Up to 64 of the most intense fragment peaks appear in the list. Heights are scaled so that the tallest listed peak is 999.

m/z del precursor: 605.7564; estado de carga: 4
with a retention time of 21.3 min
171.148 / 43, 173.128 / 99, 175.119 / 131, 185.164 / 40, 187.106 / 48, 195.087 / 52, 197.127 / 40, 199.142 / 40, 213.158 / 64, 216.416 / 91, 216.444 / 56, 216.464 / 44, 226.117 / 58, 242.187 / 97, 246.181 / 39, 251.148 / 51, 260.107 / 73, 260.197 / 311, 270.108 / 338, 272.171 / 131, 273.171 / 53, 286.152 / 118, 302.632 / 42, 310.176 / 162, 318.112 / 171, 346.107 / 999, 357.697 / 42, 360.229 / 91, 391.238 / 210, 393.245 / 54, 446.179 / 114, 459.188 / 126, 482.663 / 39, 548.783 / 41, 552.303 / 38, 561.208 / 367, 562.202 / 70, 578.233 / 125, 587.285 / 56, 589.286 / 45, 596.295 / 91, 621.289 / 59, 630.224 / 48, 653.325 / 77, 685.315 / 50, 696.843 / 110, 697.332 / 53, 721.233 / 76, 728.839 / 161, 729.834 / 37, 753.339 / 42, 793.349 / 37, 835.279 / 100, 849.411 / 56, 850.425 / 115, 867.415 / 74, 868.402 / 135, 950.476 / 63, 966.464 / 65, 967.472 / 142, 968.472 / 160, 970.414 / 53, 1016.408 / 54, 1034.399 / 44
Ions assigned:
| m/z | ion |
|---|---|
| 310.176 | y2 |
| 552.303 | y4 |
| 621.289 | y10²⁺ |
| 685.315 | y11²⁺ |
| 728.839 | y12²⁺ |
| 793.349 | y13²⁺ |
| 286.152 | b2 |
| 446.179 | b3 |
| 561.208 | b4 |
| 721.233 | b5 |
| 835.279 | b6 |
| 482.663 | b7²⁺ |
| 753.339 | y6-NH3 |
| 653.325 | y11-CH4SO²⁺ |
| 696.843 | y12-CH4SO²⁺ |
Leading candidate: REC[+57.0215]DC[+57.0215]NESQAREDAM[+15.9949]EIYK
Assignment confidence: 99%
Modified residues: carbamidomethylation on C3, carbamidomethylation on C5 and oxidation on M15
Elemental formula: C94H150N30O39S3
Theoretical neutral mass: 2418.9839 Da
Intensity explained: 23%
Bonds covered: 10 of 18
From protein: Annexin (EmuJ_000243600, A0A087W1V1)
Location: 156-174
Species: Echinococcus multilocularis
Neutral mass: 2418.996 Da

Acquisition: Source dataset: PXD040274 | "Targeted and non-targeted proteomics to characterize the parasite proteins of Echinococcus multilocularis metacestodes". The sample is from Echinococcus multilocularis. Sample conditions: material: metacestode vesicle tissue; method: nanoLC C18, Q Exactive, data-dependent label-free. Proteins were cut into peptides with trypsin. The method of fragmentation was HCD.